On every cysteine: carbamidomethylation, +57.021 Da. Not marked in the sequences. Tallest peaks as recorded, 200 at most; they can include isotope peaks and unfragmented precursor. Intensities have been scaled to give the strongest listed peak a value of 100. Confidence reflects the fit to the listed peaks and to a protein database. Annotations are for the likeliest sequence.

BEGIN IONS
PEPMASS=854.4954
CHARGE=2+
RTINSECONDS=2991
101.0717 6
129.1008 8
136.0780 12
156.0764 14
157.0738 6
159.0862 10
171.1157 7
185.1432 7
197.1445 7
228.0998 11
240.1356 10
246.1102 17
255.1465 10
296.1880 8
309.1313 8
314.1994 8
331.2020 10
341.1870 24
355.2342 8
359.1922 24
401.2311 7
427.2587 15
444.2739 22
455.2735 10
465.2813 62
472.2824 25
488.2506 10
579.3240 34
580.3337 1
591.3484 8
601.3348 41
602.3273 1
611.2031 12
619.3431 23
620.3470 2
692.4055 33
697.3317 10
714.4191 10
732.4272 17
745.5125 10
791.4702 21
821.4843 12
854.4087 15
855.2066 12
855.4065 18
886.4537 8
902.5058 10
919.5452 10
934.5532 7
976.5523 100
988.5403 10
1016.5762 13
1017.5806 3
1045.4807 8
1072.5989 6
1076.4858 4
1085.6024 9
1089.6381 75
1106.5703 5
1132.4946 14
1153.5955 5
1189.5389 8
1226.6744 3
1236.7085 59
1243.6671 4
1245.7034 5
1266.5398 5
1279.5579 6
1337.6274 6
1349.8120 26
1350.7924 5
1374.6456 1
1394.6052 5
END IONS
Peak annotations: 101.0717 immonium Q, 156.0764 y1, 228.0998 b3-H2O, 246.1102 b3, 255.1465 y2, 359.1922 b4, 465.2813 y4, 579.3240 y5, 591.3484 a6, 601.3348 b6-H2O, 619.3431 b6, 620.3470 b6 isotope, 692.4055 y6, 714.4191 b7-H2O, 732.4272 b7, 791.4702 y7, 902.5058 y8-NH3, 919.5452 y8, 976.5523 y9, 1016.5762 b10, 1017.5806 b10 isotope, 1089.6381 y10, 1226.6744 b12-NH3, 1236.7085 y11
Candidates, best first:
1. TGSLLFIGQVLNPLVH [confident, 99%]
Elemental formula: C80H130N20O21
Calculated mass: 1706.9719 Da
Precursor error: +2.5 ppm
Share of listed intensity explained: 57%
Bonds covered: 12 of 15
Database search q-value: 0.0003
From protein: Serpin-ZX (E6C27_scaffold82G006250, A0A5A7VDL5)
Species: Cucumis melo

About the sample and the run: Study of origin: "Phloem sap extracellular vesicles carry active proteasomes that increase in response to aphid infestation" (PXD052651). Source organism: Cucumis melo var. momordica. Digest: trypsin. Measurements were performed with TripleTOF 5600 as the instrument.